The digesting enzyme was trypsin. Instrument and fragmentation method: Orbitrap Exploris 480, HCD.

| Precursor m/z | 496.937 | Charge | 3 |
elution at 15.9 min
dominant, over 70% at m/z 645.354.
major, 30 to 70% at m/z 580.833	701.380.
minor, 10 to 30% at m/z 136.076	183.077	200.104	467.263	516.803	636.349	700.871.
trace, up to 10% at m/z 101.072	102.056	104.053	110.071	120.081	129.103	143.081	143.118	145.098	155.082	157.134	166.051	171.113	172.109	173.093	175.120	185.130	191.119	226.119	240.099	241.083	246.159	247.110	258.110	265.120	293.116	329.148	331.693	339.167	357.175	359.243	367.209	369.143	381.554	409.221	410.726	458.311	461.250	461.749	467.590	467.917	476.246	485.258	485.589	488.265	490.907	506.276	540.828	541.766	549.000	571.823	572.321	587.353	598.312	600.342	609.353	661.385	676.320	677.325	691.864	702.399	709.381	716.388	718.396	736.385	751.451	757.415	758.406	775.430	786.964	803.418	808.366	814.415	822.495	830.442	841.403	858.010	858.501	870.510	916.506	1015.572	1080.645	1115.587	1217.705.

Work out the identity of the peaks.
  175.120 y1
  246.159 y2
  409.221 y3
  506.276 y4
  331.693 y5^2+
  367.209 y6^2+
  410.726 y7^2+
  467.263 y8^2+
  516.803 y9^2+
  580.833 y10^2+
  645.354 y11^2+
  709.381 y12^2+
  200.104 b2
  329.148 b3
  488.265 y4-H2O
  716.388 y6-NH3
  803.418 y7-NH3
  916.506 y8-NH3
  1015.572 y9-NH3
  571.823 y10-H2O^2+
  572.321 y10-NH3^2+
  636.349 y11-H2O^2+
  700.871 y12-NH3^2+
  183.077 b2-NH3
  172.109 a2
  240.099 internal QE-H2O
  258.110 internal QE
  101.072 immonium Q
  102.056 immonium E
  136.076 immonium Y

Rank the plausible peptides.
1) AQEQVLSARPYAR (confidence 99%)